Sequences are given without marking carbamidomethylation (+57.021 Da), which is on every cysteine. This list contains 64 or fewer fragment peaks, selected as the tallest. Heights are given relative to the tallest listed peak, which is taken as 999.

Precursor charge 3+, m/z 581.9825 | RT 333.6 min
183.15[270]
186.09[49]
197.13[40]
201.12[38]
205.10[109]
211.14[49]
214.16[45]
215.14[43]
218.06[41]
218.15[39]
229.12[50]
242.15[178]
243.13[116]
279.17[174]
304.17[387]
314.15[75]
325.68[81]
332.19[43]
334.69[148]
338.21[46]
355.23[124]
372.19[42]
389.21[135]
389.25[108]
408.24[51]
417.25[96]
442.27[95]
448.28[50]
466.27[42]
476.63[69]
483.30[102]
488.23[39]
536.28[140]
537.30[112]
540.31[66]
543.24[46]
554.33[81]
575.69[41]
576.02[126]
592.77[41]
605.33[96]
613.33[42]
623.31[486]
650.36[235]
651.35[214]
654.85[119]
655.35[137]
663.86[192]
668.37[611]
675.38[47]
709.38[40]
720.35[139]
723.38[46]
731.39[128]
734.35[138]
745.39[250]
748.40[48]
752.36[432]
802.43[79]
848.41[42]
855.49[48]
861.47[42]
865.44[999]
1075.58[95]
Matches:
1) QLLQANPILESFGNAK isolated at M+1	90%
PTMs: none
Elemental formula: C78H127N21O24
Share of listed intensity explained: 63%
Bonds covered: 12 of 15
From protein: Myosin-10 (MYH10, P35580)
Protein positions: 217-232
Protein's organism: Homo sapiens
Precursor neutral mass: 1742.926 Da (M+1 peak)
Residues whose order the peaks leave open: Q1-L2, P7-I8, A15-K16
Ion assignments:
mz,ion
183.15,internal-PI-28
186.09,internal-AN
201.12,y2-17
205.10,internal-FG
211.14,internal-PI
214.16,a2
215.14,internal-LE-28
218.15,y2
242.15,b2
243.13,internal-LE
314.15,internal-QAN
332.19,y3
338.21,b3-17
355.23,b3
372.19,y4-17
389.21,y4
466.27,b4-17
483.30,b4
536.28,y5
537.30,b5-17
554.33,b5
623.31,y6
650.36,b6-18
651.35,b6-17
668.37,b6
734.35,y7-18
748.40,b7-17
752.36,y7
848.41,y8-17
861.47,b8-17
865.44,y8
1075.58,y10

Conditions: This one is from Homo sapiens. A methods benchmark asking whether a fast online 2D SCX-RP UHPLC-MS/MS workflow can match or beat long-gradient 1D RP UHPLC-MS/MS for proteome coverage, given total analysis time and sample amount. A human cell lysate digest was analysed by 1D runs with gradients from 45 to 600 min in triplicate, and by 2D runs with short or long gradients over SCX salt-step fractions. The proteins had been digested by trypsin. Method used for fragmentation: HCD.